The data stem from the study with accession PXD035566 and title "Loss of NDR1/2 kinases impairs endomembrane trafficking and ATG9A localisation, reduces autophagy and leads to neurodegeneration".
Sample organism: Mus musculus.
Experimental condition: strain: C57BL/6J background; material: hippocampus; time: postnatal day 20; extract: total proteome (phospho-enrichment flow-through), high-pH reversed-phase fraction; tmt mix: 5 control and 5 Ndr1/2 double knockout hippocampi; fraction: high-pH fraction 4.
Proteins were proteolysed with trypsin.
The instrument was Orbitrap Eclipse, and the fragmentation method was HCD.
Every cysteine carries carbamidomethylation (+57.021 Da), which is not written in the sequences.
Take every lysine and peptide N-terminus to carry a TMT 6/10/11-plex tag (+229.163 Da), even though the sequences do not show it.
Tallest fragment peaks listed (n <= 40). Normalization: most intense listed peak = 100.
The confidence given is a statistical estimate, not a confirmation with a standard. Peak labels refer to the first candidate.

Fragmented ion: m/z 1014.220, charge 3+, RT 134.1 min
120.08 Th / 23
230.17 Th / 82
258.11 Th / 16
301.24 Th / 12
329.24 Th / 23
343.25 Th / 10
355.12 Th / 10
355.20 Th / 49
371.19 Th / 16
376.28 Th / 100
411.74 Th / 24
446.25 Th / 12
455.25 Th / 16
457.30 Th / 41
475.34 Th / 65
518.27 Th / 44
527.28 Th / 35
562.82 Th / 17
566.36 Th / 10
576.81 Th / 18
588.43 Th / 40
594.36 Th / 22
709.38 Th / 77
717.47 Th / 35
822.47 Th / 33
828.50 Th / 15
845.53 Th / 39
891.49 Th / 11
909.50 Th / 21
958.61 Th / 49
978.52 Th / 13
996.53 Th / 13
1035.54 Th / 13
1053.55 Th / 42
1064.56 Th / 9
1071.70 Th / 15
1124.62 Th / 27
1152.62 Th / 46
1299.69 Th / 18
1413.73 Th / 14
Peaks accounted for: 376.28 -> y(1); 230.17 -> intact tag; 709.38 -> b(4); 475.34 -> y(2); 958.61 -> y(6); 355.20 -> b(4)^2; 1152.62 -> b(9); 518.27 -> b(8)-H2O^2; 1053.55 -> b(8); 457.30 -> b(2); 588.43 -> y(3); 845.53 -> y(5); 717.47 -> y(4); 527.28 -> b(8)^2; 822.47 -> b(5); 1124.62 -> a(9); 411.74 -> b(5)^2; 329.24 -> b(1); 120.08 -> imm F; 594.36 -> b(3); 909.50 -> b(6); 1299.69 -> b(10); 576.81 -> b(9)^2; 258.11 -> int. QE; 371.19 -> int. IQE; 455.25 -> b(6)^2; 828.50 -> y(5)-NH3; 1071.70 -> y(7); 1413.73 -> b(11); 1035.54 -> b(8)-H2O; 996.53 -> b(7); 978.52 -> b(7)-H2O; 446.25 -> b(6)-H2O^2; 301.24 -> a(1); 891.49 -> b(6)-H2O; 566.36 -> a(3)
Top candidate: VQHDLSSGVFNNQENAIIQEIVK (confidence 0.99)
Elemental formula: C128[13C]8H220N34[15N]2O42 | Calculated monoisotopic mass: 3039.6395 Da | Matched intensity: 96% | Backbone bonds with an ion: 18 of 22 | From protein: Potassium/sodium hyperpolarization-activated cyclic nucleotide-gated channel 2 (Hcn2, O88703) | Position in protein: 647-669 | Protein's organism: Mus musculus | Measured neutral mass: 3039.638 Da | Stretches of unproven order: N12-A16